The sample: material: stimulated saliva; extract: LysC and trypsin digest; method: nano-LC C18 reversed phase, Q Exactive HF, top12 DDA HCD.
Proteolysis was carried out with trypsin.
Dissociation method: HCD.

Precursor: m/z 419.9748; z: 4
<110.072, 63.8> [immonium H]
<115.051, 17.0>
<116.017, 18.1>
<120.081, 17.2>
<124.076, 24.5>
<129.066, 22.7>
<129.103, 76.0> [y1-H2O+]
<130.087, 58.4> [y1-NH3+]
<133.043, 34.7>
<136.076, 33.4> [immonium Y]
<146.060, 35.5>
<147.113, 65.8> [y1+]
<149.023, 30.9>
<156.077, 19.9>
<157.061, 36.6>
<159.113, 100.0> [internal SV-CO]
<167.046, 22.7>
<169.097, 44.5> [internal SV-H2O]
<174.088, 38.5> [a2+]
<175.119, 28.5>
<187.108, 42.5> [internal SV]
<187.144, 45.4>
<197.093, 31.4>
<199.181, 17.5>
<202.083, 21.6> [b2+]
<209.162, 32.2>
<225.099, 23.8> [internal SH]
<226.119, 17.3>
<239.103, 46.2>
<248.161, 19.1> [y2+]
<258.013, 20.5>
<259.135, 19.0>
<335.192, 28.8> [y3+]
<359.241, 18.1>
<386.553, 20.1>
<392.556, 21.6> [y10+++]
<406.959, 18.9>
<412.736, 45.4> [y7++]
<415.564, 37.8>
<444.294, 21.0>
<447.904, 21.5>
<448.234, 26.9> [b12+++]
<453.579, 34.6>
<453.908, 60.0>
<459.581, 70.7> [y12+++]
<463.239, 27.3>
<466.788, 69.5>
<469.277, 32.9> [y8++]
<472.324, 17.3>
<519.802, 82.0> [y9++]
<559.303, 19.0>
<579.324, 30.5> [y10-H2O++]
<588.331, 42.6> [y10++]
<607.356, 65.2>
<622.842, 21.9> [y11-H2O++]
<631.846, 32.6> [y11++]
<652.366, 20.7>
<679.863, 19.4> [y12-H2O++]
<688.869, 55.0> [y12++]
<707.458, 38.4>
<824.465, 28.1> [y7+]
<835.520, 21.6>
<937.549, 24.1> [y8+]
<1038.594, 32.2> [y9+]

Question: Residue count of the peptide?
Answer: Its length is 15 residues.

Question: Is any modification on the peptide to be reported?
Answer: Nope.

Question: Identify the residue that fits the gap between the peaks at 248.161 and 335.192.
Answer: The residue matching the gap of 87.031 is serine (S), residue mass 87.032.

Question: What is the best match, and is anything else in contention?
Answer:
1. NSVNSHTIGRYISTK (0.99)

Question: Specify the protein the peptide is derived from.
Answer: Protein-glutamine gamma-glutamyltransferase E (TGM3, Q08188), residues 412 to 426.

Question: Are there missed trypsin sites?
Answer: 1 skipped, after R10.

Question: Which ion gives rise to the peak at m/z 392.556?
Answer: That peak, m/z 392.556, is y10+++: the last 10 residues (HTIGRYISTK), charge 3+.

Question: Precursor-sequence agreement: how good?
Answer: m/z (calc) = 419.9733; error = +3.5 ppm.